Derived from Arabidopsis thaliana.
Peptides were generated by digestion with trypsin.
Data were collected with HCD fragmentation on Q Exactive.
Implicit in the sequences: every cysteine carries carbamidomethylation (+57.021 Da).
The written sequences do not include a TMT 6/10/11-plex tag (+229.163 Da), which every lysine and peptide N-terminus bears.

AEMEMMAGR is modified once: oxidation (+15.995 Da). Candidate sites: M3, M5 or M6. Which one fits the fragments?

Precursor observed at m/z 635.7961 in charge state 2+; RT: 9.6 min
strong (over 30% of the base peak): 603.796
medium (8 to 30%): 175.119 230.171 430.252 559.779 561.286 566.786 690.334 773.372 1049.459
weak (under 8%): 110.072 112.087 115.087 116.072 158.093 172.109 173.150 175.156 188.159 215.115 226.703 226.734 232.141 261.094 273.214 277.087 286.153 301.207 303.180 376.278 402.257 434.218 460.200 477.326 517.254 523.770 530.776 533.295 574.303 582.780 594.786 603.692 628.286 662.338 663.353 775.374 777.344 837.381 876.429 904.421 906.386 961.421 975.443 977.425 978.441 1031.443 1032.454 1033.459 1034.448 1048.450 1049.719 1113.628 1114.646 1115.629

For y4 at 434.218 and b5 at 837.381, M5 gives a match and placement on M6 gives none. A modification at M5 accounts for b3 at 561.286 and b4 at 690.334, whereas one at M3 does not. Result: site M5, AEMEM(+15.99)MAGR.

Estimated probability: 98%
Peak assignments: 175.119 = y1, 232.141 = y2, 303.180 = y3, 434.218 = y4, 301.207 = b1, 430.252 = b2, 561.286 = b3, 690.334 = b4, 837.381 = b5, 158.093 = y1-NH3, 215.115 = y2-NH3, 286.153 = y3-NH3, 517.254 = y5-CH4SO, 777.344 = y7-CH4SO, 906.386 = y8-CH4SO, 773.372 = b5-CH4SO, 904.421 = b6-CH4SO, 975.443 = b7-CH4SO, 273.214 = a1, 402.257 = a2, 533.295 = a3, 662.338 = a4, 603.796 = prec-CH4SO^2, 112.087 = immonium R-NH3, 230.171 = intact tag